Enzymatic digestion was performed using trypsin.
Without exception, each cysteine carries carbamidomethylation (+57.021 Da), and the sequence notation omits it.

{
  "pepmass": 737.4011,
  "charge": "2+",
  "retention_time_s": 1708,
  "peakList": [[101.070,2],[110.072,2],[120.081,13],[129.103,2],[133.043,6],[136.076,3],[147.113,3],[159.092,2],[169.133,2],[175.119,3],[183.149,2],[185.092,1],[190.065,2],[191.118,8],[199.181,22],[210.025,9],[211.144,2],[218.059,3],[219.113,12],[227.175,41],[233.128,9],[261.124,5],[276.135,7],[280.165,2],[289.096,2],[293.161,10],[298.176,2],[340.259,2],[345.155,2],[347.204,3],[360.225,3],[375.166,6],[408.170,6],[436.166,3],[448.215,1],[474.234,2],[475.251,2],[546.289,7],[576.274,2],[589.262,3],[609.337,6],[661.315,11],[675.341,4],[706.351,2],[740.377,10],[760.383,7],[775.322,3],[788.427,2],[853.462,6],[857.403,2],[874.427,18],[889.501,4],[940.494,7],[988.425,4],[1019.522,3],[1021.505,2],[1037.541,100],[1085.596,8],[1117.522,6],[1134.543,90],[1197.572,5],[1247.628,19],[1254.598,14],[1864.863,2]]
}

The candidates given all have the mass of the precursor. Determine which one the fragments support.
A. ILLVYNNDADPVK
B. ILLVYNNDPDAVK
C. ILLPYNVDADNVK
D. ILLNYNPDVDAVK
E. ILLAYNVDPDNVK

C. In terms of matched b and y ions, the counts are 5 for A, 5 for B, 11 for C, 5 for D and 7 for E.

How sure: near certain, 99%
Fragment matches: y10+ 1134.543, b2+ 227.175, a2+ 199.181, y11+ 1247.628, y8+ 874.427, y6+ 661.315, PY-CO internal 233.128, y5+ 546.289, y7+ 760.383, y10-NH3+ 1117.522, PYN internal 375.166, PY internal 261.124, imm. Y 136.076, PYNVD internal 589.262, y1+ 147.113, y3+ 360.225, y1-H2O+ 129.103, PYNV internal 474.234, y4+ 475.251, b3+ 340.259, LP internal 211.144, y8-NH3+ 857.403, LP-CO internal 183.149